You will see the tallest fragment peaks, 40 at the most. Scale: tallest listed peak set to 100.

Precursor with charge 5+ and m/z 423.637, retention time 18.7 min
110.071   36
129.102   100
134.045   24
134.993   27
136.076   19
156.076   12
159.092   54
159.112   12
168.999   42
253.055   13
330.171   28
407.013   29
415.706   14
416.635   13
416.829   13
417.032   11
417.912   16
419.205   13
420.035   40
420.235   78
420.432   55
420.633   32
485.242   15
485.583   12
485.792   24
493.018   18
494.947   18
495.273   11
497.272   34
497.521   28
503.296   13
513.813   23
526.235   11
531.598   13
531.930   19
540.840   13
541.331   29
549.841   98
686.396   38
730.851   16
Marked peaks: 503.296 is y4; 549.841 is y9^2; 686.396 is y11^2; 415.706 is b8^2; 495.273 is b13^3; 129.102 is y1-H2O; 540.840 is y9-H2O^2; 541.331 is y9-NH3^2; 420.035 is p-H2O^5; 420.235 is p-NH3^5; 159.092 is imm. W; 420.432 is p-NH3^5 iso1; 420.633 is p-NH3^5 iso2
Call: RKGESGQSWPRLTKERAK
Estimated probability: 0.90
Modifications: none; Molecular formula: C90H152N32O27; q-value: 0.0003; Source protein: Prostaglandin E synthase 3 (PTGES3, Q15185); Residues: 78-95; Protein's organism: Homo sapiens; Order not fixed by the main ion series: R1-Q7, P10-T13, E15-K18

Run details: Organisms in this study: Escherichia coli and Homo sapiens. Sample details: strain: A549; material: cells. Prep note: protease digestion skipped. Fragmentation: HCD; instrument: Orbitrap Exploris 480.